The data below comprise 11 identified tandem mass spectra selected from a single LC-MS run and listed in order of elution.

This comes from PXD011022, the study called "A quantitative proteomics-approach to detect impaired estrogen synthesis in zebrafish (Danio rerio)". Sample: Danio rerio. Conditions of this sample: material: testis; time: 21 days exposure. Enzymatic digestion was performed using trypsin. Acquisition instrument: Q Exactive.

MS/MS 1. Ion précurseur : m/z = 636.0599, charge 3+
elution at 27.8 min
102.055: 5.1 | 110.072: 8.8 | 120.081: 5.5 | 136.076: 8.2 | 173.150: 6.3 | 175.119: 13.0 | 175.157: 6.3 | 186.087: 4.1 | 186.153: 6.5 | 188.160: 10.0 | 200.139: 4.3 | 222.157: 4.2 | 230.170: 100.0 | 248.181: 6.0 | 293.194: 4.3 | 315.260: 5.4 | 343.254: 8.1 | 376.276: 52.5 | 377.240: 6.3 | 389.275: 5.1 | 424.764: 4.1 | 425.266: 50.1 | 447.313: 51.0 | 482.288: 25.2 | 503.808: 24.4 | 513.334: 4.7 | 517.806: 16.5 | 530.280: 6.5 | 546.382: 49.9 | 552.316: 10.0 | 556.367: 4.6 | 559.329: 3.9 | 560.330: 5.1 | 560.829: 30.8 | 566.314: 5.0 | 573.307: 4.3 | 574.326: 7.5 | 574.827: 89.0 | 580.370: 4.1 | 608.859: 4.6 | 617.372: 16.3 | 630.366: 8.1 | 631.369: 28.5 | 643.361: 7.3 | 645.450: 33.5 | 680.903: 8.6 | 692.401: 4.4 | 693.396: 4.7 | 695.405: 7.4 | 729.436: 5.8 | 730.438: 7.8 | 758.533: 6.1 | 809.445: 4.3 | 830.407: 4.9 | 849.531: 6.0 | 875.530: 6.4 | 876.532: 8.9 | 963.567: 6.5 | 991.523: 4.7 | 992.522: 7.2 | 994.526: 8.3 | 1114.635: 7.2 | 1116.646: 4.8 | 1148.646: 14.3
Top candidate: (+229.16)-FK(+229.16)DNANIVVAK(+229.16)
How sure: 0.99
Modified residues: a TMT 6/10/11-plex tag on the N-terminus, a TMT 6/10/11-plex tag on K2 and a TMT 6/10/11-plex tag on K11; Chemical formula: C79[13C]12H151N18[15N]3O22; Matched intensity: 63%; Protein: Protein disulfide-isomerase (p4hb, A0A0R4IPV5); Residues the ladder does not order: K2-D3
Ion assignments: Imm-F 120.081 | internal NA 186.087 | cleaved tag 230.170 | y1 376.276 | b1 377.240 | b3(2+) 425.266 | y2 447.313 | b4(2+) 482.288 | b5(2+) 517.806 | y3 546.382 | b6-NH3(2+) 566.314 | b6(2+) 574.827 | b7(2+) 631.369 | y4 645.450 | b8(2+) 680.903 | b9(2+) 730.438 | y5 758.533 | b3 849.531 | b4 963.567 | b6 1148.646

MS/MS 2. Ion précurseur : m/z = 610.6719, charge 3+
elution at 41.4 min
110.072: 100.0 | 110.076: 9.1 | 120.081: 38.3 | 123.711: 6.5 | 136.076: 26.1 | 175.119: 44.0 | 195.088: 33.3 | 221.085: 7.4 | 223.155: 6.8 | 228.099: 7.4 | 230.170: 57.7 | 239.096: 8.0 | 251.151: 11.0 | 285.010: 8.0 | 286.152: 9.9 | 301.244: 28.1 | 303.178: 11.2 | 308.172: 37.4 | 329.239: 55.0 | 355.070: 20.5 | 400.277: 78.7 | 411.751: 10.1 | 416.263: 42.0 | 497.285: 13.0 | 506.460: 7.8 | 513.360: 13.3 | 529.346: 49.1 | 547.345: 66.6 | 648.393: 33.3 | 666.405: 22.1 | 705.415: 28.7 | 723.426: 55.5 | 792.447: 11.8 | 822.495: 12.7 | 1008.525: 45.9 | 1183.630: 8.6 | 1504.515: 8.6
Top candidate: (+229.16)-VAFTGSTDVGHLIQR
How sure: 0.99
Modified residues: a TMT 6/10/11-plex tag on the N-terminus; Chemical formula: C78[13C]4H133N22[15N]O24; Matched intensity: 86%; Residues the ladder does not order: T7-D8
Ion assignments: Imm-H 110.072 | Imm-F 120.081 | y1 175.119 | internal GH 195.088 | internal HL-CO 223.155 | cleaved tag 230.170 | internal HL 251.151 | y2-NH3 286.152 | a1 301.244 | y2 303.178 | internal GHL 308.172 | b1 329.239 | b2 400.277 | y7(2+) 411.751 | y3 416.263 | y4 529.346 | b3 547.345 | b4 648.393 | y5 666.405 | b5 705.415 | y6 723.426 | b6 792.447 | y7 822.495 | b8 1008.525

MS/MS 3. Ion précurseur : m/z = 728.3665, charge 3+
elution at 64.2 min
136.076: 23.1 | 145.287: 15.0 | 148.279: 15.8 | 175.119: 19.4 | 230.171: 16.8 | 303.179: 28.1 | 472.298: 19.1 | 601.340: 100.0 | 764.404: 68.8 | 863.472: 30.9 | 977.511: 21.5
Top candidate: (+229.16)-LEEYVNTTTQTLEEQR
How sure: 0.90
Modified residues: a TMT 6/10/11-plex tag on the N-terminus; Chemical formula: C90[13C]4H152N23[15N]O35; Matched intensity: 91%; Protein: Structural maintenance of chromosomes protein (smc1b, A0AB32THU2); Residues the ladder does not order: L1-E2, T7-E14
Ion assignments: Imm-Y 136.076 | y1 175.119 | cleaved tag 230.171 | y2 303.179 | b2 472.298 | b3 601.340 | b4 764.404 | b5 863.472 | b6 977.511

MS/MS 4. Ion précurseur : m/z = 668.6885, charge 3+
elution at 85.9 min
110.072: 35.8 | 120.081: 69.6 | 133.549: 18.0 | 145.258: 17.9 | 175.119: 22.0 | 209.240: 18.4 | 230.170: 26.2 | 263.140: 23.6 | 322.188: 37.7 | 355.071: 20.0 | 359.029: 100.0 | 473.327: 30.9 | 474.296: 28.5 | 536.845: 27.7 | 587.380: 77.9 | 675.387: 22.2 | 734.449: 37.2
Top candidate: (+229.16)-MLLFPLTQQHEDFR
How sure: 0.90
Modified residues: a TMT 6/10/11-plex tag on the N-terminus; Chemical formula: C89[13C]4H143N22[15N]O24S; Matched intensity: 55%; Protein: Ubiquitin carboxyl-terminal hydrolase (uchl1, Q7ZTI4); Residues the ladder does not order: M1-L2, P5-D12
Ion assignments: Imm-H 110.072 | Imm-F 120.081 | y1 175.119 | cleaved tag 230.170 | y2 322.188 | b2 474.296 | b3 587.380 | b4 734.449

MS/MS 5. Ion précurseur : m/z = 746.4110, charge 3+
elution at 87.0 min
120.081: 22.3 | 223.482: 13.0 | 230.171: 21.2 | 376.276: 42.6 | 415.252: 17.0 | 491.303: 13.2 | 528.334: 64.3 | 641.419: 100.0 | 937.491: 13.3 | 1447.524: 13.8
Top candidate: (+229.16)-QGLLPLTFSNPADYDK(+229.16)
How sure: 0.90
Modified residues: a TMT 6/10/11-plex tag on the N-terminus and a TMT 6/10/11-plex tag on K16; Chemical formula: C97[13C]8H163N21[15N]2O30; Matched intensity: 92%; Protein: Aconitate hydratase, mitochondrial (aco2, Q6PEI6); Residues the ladder does not order: Q1-G2, P5-N10, P11-Y14
Ion assignments: Imm-F 120.081 | cleaved tag 230.171 | y1 376.276 | b2 415.252 | y2 491.303 | b3 528.334 | b4 641.419 | y6 937.491

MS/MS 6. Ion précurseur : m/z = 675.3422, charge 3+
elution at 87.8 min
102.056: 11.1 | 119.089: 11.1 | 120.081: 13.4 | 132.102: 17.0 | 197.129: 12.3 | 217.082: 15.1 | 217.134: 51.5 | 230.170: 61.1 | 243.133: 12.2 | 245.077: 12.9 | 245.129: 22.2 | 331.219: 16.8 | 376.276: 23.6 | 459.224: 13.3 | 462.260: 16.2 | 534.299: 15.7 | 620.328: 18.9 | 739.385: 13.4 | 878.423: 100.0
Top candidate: (+229.16)-TMASSGNLVNTPFVDEI
How sure: 0.90
Modified residues: a TMT 6/10/11-plex tag on the N-terminus; Chemical formula: C85[13C]4H143N20[15N]O30S; Matched intensity: 83%; Protein: Cytochrome b-c1 complex subunit 2, mitochondrial (uqcrc2b, Q6IQ59); Residues the ladder does not order: A3-S4, S5-N7, L8-E16
Ion assignments: Imm-E 102.056 | Imm-F 120.081 | y1 132.102 | internal DE-CO 217.082 | internal PF-CO 217.134 | cleaved tag 230.170 | y2-H2O 243.133 | internal DE 245.077 | internal PF 245.129 | b1 331.219 | internal PFVD 459.224 | b2 462.260 | b4 620.328 | b7 878.423

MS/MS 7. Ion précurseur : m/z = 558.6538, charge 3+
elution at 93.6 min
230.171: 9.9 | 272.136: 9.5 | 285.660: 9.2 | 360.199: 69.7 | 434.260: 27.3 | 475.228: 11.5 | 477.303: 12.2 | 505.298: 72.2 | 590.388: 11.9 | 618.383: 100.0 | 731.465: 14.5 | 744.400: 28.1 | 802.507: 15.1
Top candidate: (+229.16)-FGAILAQGVLDAGGR
How sure: 0.99
Modified residues: a TMT 6/10/11-plex tag on the N-terminus; Chemical formula: C72[13C]4H125N20[15N]O21; Matched intensity: 98%; Protein: 26S proteasome non-ATPase regulatory subunit 1 (psmd1, F1QK93); Residues the ladder does not order: F1-G2, G8-L10, A12-R15
Ion assignments: cleaved tag 230.171 | y3-NH3 272.136 | y4 360.199 | b2 434.260 | y5 475.228 | a3 477.303 | b3 505.298 | a4 590.388 | b4 618.383 | b5 731.465 | y8 744.400 | b6 802.507

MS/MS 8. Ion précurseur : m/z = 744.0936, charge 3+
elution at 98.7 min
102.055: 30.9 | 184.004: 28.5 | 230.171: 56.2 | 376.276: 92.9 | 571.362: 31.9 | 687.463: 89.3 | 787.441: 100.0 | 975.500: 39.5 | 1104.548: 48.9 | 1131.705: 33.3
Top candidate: (+229.16)-EIVSEMGELGVLGPTIK(+229.16)
How sure: 0.90
Modified residues: a TMT 6/10/11-plex tag on the N-terminus and a TMT 6/10/11-plex tag on K17; Chemical formula: C94[13C]8H174N20[15N]2O30S; Matched intensity: 89%; Protein: Glutaryl-CoA dehydrogenase b isoform X1 (gcdhb, A0AC58IPB9); Residues the ladder does not order: E1-V3, S4-E5, M6-G7, L9-G13, P14-I16
Ion assignments: Imm-E 102.055 | cleaved tag 230.171 | y1 376.276 | b3 571.362 | y4 687.463 | b5 787.441 | b7 975.500 | b8 1104.548

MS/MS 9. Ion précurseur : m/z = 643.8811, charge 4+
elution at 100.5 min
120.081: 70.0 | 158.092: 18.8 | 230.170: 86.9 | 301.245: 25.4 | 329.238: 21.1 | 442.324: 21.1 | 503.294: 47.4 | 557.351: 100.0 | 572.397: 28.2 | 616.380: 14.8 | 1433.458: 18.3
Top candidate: (+229.16)-VIDPFTIK(+229.16)PLDASTIVASAR
How sure: 0.90
Modified residues: a TMT 6/10/11-plex tag on the N-terminus and a TMT 6/10/11-plex tag on K8; Chemical formula: C112[13C]8H200N26[15N]2O33; Matched intensity: 96%; Protein: transketolase (tktb, Q6PHI8); Residues the ladder does not order: P4-T14, V16-R20
Ion assignments: Imm-F 120.081 | y1-NH3 158.092 | cleaved tag 230.170 | a1 301.245 | b1 329.238 | b2 442.324 | y5 503.294 | b3 557.351 | internal TIK(+229.16) 572.397 | y6 616.380

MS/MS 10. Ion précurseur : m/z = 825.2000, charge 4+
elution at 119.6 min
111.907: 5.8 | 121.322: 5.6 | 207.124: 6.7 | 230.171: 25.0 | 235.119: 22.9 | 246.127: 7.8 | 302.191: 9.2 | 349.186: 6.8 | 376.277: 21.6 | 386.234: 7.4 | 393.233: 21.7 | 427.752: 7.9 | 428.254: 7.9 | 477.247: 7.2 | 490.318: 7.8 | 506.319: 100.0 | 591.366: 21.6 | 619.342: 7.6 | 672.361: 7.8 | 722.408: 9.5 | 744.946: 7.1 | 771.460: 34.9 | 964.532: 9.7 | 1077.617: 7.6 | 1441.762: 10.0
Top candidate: (+229.16)-YLPPATQVC(+57.02)LISATLPHEILEMTNK(+229.16)
How sure: 0.90
Modified residues: a TMT 6/10/11-plex tag on the N-terminus, carbamidomethylation on C9 and a TMT 6/10/11-plex tag on K25; Chemical formula: C143[13C]8H247N33[15N]2O42S2; Matched intensity: 79%; Protein: Eukaryotic initiation factor 4A-III (eif4a3, Q7ZVA6); Residues the ladder does not order: P3-A5, T6-P16, H17-E18, L20-E21
Ion assignments: internal PH-CO 207.124 | cleaved tag 230.171 | internal PH 235.119 | y1 376.277 | b1 393.233 | internal LPHE 477.247 | y2 490.318 | b2 506.319 | y3 591.366 | y9(2+) 672.361 | y4 722.408 | b5 771.460 | y6 964.532 | y7 1077.617

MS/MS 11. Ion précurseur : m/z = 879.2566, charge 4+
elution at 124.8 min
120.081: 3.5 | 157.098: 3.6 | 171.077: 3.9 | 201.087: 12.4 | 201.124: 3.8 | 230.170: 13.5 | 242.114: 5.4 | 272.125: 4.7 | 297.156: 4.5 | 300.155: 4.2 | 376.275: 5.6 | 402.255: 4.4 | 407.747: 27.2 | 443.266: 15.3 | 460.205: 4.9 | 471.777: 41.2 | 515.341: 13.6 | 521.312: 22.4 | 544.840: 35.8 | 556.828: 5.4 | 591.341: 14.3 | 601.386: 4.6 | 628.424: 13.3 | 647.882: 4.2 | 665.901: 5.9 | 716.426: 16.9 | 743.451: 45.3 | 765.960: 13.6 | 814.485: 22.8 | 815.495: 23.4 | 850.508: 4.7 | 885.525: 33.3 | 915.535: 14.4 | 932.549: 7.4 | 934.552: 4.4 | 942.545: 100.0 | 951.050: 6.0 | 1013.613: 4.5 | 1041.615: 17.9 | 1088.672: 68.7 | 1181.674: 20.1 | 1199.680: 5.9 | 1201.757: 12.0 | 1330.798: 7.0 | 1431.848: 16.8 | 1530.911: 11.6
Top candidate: (+229.16)-TALLDAAGVASLLSTAEAVVTEIPK(+229.16)EEK(+229.16)
How sure: 0.99
Modified residues: a TMT 6/10/11-plex tag on the N-terminus, a TMT 6/10/11-plex tag on K25 and a TMT 6/10/11-plex tag on K28; Chemical formula: C148[13C]12H272N33[15N]3O50; Matched intensity: 77%; Protein: 60 kDa heat shock protein, mitochondrial (hspd1, Q803B0); Residues the ladder does not order: T1-A2, A10-S11, L12-T15, E17-A18, P24-E27
Ion assignments: internal GV 157.098 | internal AE 201.087 | internal SL 201.124 | cleaved tag 230.170 | internal AEA 272.125 | internal LDA 300.155 | y1 376.275 | b2 402.255 | b3 515.341 | y5(2+) 544.840 | y6(2+) 601.386 | b4 628.424 | y7(2+) 665.901 | y8(2+) 716.426 | b5 743.451 | y9(2+) 765.960 | b6 814.485 | y10(2+) 815.495 | b7 885.525 | y12(2+) 915.535 | b8 942.545 | y13(2+) 951.050 | a9 1013.613 | b9 1041.615 | y5 1088.672 | b11-H2O 1181.674 | b11 1199.680 | y6 1201.757 | y7 1330.798 | y8 1431.848 | y9 1530.911